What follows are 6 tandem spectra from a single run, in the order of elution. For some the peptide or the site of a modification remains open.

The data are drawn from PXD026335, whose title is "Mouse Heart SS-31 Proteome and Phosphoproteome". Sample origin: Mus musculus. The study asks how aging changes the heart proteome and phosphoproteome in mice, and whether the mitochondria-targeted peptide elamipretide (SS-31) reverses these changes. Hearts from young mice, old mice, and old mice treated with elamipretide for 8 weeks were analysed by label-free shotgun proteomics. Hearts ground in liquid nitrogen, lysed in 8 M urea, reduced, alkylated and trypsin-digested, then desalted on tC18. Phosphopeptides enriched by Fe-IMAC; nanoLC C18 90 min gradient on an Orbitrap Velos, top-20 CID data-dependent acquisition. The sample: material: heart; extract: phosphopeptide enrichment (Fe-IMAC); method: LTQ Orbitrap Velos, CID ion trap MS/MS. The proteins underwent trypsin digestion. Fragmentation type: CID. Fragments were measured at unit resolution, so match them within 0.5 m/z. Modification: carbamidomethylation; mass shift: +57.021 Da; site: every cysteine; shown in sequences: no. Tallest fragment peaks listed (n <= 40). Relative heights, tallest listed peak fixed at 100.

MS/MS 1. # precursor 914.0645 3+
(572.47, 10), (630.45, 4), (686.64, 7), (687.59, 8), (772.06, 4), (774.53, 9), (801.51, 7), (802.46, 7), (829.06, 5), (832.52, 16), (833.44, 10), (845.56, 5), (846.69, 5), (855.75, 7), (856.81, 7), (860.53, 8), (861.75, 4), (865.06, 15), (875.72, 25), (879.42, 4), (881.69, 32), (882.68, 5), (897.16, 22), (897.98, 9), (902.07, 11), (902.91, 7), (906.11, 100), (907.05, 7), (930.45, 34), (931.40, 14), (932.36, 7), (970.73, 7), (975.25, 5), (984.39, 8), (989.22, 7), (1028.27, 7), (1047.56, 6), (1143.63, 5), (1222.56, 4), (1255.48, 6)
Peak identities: {"y(8)": 630.45, "y(9)": 687.59, "y(10)": 774.53, "y(11)": 845.56, "y(15)": 1143.63, "y(15)²⁺": 572.47, "y(19)²⁺": 686.64, "y(22)²⁺": 772.06, "y(24)²⁺": 829.06, "y(26)²⁺": 906.11, "y(27)²⁺": 970.73, "b(7)": 801.51, "b(8)": 930.45, "b(13)": 1255.48, "b(24)²⁺": 984.39, "y(26)-H2O²⁺": 897.16, "b(8)-H3PO4": 832.52, "prec-H3PO4³⁺": 881.69, "b(8)-H3PO4+i": 833.44, "b(8)+i": 931.40}
What it could be: {"ARTSS(ph)FAEPGGGGGGGGGGPGGSASGPGGTGGGK": "low", "ARTS(ph)SFAEPGGGGGGGGGGPGGSASGPGGTGGGK": "very low", "ART(ph)SSFAEPGGGGGGGGGGPGGSASGPGGTGGGK": "very low"}
Organism: Mus musculus

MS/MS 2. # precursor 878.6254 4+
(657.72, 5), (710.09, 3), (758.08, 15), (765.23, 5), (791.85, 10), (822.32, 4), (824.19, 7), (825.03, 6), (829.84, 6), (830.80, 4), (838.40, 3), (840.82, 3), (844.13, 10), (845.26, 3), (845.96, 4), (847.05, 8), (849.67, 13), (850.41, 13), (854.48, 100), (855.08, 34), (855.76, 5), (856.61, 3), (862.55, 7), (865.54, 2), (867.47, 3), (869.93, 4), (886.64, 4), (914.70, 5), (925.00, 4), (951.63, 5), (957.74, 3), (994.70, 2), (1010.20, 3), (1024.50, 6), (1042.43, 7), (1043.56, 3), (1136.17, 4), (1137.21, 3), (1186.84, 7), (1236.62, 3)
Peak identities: {"b(10)": 1042.43, "y(20)-H3PO4²⁺": 1136.17, "y(20)-H3PO4³⁺": 758.08, "prec-H3PO4⁴⁺": 854.48, "b(10)+i": 1043.56}
What it could be: {"(pyro)-QKSDAEEDGVTGS(ph)QDEEDSKPKAEEDEILNR": "low", "(pyro)-QKS(ph)DAEEDGVTGSQDEEDSKPKAEEDEILNR": "very low", "(pyro)-QKSDAEEDGVT(ph)GSQDEEDSKPKAEEDEILNR": "very low", "(pyro)-QKSDAEEDGVTGSQDEEDS(ph)KPKAEEDEILNR": "very low"}
Organism: Mus musculus

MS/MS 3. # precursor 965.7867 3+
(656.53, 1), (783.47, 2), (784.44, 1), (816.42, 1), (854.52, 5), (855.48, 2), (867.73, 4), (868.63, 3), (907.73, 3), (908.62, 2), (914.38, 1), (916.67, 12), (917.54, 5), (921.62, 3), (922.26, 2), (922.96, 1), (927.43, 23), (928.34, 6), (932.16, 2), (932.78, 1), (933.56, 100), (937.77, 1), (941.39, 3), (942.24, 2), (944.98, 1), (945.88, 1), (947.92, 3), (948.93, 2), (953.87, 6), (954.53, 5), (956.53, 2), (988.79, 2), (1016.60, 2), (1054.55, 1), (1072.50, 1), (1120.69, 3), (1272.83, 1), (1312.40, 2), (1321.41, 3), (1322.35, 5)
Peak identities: {"y(6)": 783.47, "y(7)": 854.52, "y(15)²⁺": 867.73, "y(19)²⁺": 1120.69, "b(16)²⁺": 921.62, "y(24)-H3PO4²⁺": 1321.41, "prec-H3PO4³⁺": 933.56, "y(7)+i": 855.48}
What it could be: {"RPLTTSPS(ph)LEGTQETYTVAHEENVR": "low", "RPLTTS(ph)PSLEGTQETYTVAHEENVR": "very low"}

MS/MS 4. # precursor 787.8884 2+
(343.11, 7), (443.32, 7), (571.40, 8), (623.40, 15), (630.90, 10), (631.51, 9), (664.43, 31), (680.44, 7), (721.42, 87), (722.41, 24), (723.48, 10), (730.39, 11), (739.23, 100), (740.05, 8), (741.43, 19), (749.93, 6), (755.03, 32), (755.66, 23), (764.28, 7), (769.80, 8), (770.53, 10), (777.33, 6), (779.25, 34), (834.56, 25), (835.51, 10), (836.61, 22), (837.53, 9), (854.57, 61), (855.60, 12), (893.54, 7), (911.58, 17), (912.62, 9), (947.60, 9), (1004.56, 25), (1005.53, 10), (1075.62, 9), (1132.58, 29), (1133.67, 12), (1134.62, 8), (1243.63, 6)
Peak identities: {"y(3)": 343.11, "y(6)": 664.43, "y(7)": 721.42, "y(8)": 834.56, "y(9)": 947.60, "y(10)": 1004.56, "y(11)": 1075.62, "y(12)": 1132.58, "y(13)²⁺": 630.90, "y(14)²⁺": 680.44, "b(5)": 443.32, "b(7)": 571.40, "b(9)": 741.43, "b(10)": 854.57, "b(11)": 911.58, "y(7)-H3PO4": 623.40, "y(13)-NH3": 1243.63, "b(10)-H2O": 836.61, "b(11)-H2O": 893.54, "b(14)-H3PO4": 1134.62, "prec-H3PO4²⁺": 739.23, "prec-H2O²⁺": 779.25, "y(7)+i": 722.41, "y(8)+i": 835.51, "b(10)+i": 855.60, "b(11)+i": 912.62, "y(10)+i": 1005.53, "y(12)+i": 1133.67}
What it could be: {"SGAVQGAGLLGPGS(ph)PAR": "very high"}
PTMs: phosphorylation on S14
Organism: Mus musculus

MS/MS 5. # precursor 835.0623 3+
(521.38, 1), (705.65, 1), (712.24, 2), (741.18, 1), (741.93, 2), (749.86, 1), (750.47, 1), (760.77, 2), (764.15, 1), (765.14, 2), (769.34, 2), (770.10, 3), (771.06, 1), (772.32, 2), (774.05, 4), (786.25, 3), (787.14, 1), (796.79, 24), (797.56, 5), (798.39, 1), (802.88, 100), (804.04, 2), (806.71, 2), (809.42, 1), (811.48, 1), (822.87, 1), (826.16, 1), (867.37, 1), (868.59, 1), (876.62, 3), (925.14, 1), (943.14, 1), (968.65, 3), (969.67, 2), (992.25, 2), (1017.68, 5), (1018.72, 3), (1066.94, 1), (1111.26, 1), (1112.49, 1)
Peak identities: {"y(7)": 806.71, "y(18)²⁺": 1017.68, "y(21)³⁺": 774.05, "y(18)-H3PO4²⁺": 968.65, "prec-H3PO4³⁺": 802.88}
What it could be: {"LAADVGKGSS(ph)QREFNGLGDCLTK": "moderate", "LAADVGKGS(ph)SQREFNGLGDCLTK": "very low"}
Organism: Mus musculus

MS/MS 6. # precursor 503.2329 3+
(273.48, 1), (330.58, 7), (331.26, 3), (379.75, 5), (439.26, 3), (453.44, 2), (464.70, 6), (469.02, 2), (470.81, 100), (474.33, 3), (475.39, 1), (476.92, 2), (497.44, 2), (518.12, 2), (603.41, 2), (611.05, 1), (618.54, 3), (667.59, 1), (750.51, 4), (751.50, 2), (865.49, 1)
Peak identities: {"y(3)": 474.33, "y(4)": 603.41, "y(5)": 750.51, "y(6)": 865.49, "b(5)²⁺": 379.75, "b(6)²⁺": 453.44, "b(5)-H3PO4²⁺": 330.58, "b(7)-H3PO4²⁺": 469.02, "b(9)-H3PO4²⁺": 618.54, "prec-H3PO4³⁺": 470.81, "y(3)+i": 475.39, "y(5)+i": 751.50}
What it could be: {"RRYS(ph)DFEWLR": "very high"}
PTMs: phosphorylation on S4
Organism: Mus musculus